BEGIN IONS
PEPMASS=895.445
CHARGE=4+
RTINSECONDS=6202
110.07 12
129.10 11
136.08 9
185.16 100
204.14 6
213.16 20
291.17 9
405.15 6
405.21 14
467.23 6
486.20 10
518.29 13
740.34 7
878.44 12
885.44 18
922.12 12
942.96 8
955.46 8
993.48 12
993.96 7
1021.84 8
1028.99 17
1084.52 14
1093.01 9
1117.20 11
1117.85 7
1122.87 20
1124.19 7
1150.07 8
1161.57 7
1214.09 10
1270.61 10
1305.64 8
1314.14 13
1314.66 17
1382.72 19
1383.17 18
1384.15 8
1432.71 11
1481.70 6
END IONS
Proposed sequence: VIDGMTVVHSIELQATDGHDRPLTN[Deamidated]C[Carbamidomethyl]SIINSGK
Confidence: 0.90
Other contenders: none in contention
Mods: deamidation on N25 and carbamidomethylation on C26
Explained intensity: 70%
Bonds covered: 17 of 32
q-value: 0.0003
Observed mass: 3577.751 Da
Order not shown by the fragments: V1-I2, G4-M5, T6-V8, E12-L13, A15-T16, G18-T24, C26-I28, G32-K33
Annotated peaks: 110.07 = Imm-H, 129.10 = y1-H2O, 185.16 = a2, 204.14 = y2, 213.16 = b2, 291.17 = y3, 405.15 = int. DGMT, 405.21 = y4, 467.23 = int. HSIE, 518.29 = y5, 878.44 = y8, 885.44 = y16^2, 922.12 = y25^3, 942.96 = y17^2, 993.48 = y9, 1021.84 = y28^3, 1028.99 = y19^2, 1084.52 = y30^3, 1093.01 = y20^2, 1122.87 = y31^3, 1214.09 = y22^2, 1270.61 = y23^2, 1305.64 = y24-NH3^2, 1314.14 = y24^2

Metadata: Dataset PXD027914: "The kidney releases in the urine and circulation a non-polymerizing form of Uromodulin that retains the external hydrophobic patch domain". Organism: Homo sapiens. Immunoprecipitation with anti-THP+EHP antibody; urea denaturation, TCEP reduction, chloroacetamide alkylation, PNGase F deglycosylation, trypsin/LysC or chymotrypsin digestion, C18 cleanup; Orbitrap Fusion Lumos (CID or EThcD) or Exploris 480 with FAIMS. Proteolysis was carried out with trypsin. These are HCD spectra.